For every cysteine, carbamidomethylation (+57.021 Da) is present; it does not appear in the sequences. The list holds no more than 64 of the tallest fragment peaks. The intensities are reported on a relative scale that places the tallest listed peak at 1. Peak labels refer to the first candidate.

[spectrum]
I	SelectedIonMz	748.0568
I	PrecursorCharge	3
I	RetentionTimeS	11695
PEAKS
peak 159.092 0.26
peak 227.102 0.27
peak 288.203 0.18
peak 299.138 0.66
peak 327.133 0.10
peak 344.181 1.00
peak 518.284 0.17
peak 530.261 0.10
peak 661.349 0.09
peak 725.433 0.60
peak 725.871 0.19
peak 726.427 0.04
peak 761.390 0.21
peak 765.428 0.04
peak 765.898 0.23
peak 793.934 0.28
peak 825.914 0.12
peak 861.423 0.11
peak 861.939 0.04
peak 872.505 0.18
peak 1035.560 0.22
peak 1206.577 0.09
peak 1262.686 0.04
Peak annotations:
299.138	a2
327.133	b2
518.284	y8^2+
725.433	y6
765.428	y13^2+
793.934	y14^2+
872.505	y7
1035.560	y8
1262.686	y10
Ranked matches:
#1 YYETVGPGLNIYFPPIDRK, strong
Mods: none
Monoisotopic mass: 2241.1470 Da
Error: +0.7 ppm
Share of listed intensity explained: 44%
Cleavages seen: 7 of 18
Protein's organism: Pseudomonas putida
Precursor neutral mass: 2241.149 Da

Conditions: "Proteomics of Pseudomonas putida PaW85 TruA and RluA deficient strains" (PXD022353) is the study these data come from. The sample was prepared from Pseudomonas putida KT2440. Sample conditions: strain: PaW85 (KT2440 isogenic); material: whole cells; genotype: truA deletion; medium: M9 glucose + casamino acids; time: mid-log phase. The protease used was trypsin. For these measurements the instrument was LTQ Orbitrap XL.